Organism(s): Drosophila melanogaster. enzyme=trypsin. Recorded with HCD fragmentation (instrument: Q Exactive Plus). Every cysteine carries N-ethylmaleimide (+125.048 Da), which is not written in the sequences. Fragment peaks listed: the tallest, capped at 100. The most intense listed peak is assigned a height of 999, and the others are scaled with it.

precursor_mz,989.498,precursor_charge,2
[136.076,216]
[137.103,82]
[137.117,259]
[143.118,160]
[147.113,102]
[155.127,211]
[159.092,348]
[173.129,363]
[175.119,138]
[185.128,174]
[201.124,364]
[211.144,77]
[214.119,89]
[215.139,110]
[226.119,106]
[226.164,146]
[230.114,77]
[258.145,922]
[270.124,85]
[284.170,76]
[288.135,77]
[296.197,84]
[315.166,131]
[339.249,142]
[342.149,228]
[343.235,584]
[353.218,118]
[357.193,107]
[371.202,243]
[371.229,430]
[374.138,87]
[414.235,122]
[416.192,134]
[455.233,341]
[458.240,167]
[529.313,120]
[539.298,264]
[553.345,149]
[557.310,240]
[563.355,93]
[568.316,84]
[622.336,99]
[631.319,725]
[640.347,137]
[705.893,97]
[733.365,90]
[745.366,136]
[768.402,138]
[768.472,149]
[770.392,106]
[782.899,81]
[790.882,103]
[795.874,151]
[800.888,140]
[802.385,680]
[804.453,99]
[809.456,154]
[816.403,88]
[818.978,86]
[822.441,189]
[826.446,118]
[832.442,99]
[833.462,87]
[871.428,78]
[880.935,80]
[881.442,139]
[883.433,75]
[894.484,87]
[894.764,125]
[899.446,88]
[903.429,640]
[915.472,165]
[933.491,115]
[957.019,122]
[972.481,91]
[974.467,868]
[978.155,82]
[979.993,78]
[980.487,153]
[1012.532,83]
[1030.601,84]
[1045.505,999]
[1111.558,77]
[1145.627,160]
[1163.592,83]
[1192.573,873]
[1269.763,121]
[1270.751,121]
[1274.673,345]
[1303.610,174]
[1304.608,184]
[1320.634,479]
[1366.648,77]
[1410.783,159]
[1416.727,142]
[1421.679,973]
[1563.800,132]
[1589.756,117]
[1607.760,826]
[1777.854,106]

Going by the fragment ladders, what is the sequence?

Precursor m/z 989.498 at 2+ works out to 1976.981 Da neutral mass.

y ladder from the C-terminus, baseline water + proton = 19.018:
y1 155.127: +136.109 = K(+8.01)
y2 284.170: +129.043 = E
y3 371.202: +87.032 = S
y5 631.319: +260.117 = a mass that would fit L/I + M(+15.99), or P + Y
y6 745.366: +114.047 = N
y7 802.385: +57.019 = G
y8 903.429: +101.044 = T
y9 974.467: +71.038 = A
y10 1045.505: +71.038 = A
y11 1192.573: +147.068 = F
y12 1320.634: +128.061 = Q
y13 1421.679: +101.045 = T
y 1777.854: +356.175 = an unread stretch
What is left from the last y ion to MH+: 200.13 = a mass that would fit L/I + S, or T + V

The b series is read from the N-terminus and starts from a proton (1.007):
b2 201.124: +200.117 = a mass that would fit L/I + S, or T + V
b3 258.145: +57.021 = G
b4 371.229: +113.084 = L/I
b5 557.310: +186.081 = W
b 933.491: +376.181 = an unread stretch

What the steps support is {200.117}GLWTQFAATGN{260.117}SEK[+8.0142]; they leave the rest open. Read L as L or I.

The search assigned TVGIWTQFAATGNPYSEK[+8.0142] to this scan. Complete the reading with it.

TV accounts for the 200.117 gap (calc. 200.116).
PY accounts for the 260.117 gap (calc. 260.116).
Whole peptide: calculated 1976.972 Da, measured 1976.981.

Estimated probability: 99%
Fragment matches: 136.08 = immonium Y; 137.12 = y1-H2O+; 155.13 = y1+; 159.09 = immonium W; 173.13 = a2+; 201.12 = b2+; 230.11 = TQ internal; 258.15 = b3+; 270.12 = WT-H2O internal; 284.17 = y2+; 288.14 = WT internal; 343.24 = a4+; 353.22 = b4-H2O+; 357.19 = GIW internal; 371.20 = y3+; 371.23 = b4+; 416.19 = WTQ internal; 458.24 = GIWT internal; 529.31 = a5+; 539.30 = b5-H2O+; 557.31 = b5+; 631.32 = y5+; 640.35 = b6-H2O+; 745.37 = y6+; 768.40 = b7-H2O+; 795.87 = y14-NH3++; 802.39 = y7+; 903.43 = y8+; 915.47 = b8-H2O+; 933.49 = b8+; 974.47 = y9+; 980.49 = precursor-H2O++; 1045.51 = y10+; 1192.57 = y11+; 1303.61 = y12-NH3+; 1304.61 = y12-NH3+ 13C; 1320.63 = y12+; 1421.68 = y13+; 1777.85 = y16+